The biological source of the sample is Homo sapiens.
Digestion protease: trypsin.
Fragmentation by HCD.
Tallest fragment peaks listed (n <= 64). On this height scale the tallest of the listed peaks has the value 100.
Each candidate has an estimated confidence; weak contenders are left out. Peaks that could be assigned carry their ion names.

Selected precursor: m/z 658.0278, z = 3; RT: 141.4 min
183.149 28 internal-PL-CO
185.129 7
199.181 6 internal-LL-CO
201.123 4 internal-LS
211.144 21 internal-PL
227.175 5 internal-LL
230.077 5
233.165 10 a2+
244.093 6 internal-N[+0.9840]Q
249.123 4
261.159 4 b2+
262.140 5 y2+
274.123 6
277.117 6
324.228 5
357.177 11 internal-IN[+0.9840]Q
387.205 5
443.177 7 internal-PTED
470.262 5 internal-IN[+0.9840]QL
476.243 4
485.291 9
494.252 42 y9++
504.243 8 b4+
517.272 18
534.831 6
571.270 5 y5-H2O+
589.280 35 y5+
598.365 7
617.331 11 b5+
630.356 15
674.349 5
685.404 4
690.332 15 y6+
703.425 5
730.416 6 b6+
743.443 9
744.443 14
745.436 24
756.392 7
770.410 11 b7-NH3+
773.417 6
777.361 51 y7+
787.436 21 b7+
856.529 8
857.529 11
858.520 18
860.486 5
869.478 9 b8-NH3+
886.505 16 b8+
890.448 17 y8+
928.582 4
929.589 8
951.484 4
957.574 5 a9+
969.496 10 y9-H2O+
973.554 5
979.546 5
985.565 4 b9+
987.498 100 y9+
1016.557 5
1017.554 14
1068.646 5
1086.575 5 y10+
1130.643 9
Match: FIN[+0.9840]QLLGVVPLSTPTEDK 0.55; alternatively FINQ[+0.9840]LLGVVPLSTPTEDK 0.40
Too few site-determining ions to place the modification firmly.
Protein match: N-alpha-acetyltransferase 25, NatB auxiliary subunit (NAA25, Q14CX7)
Location: 384-401
Neutral mass: 1971.062 Da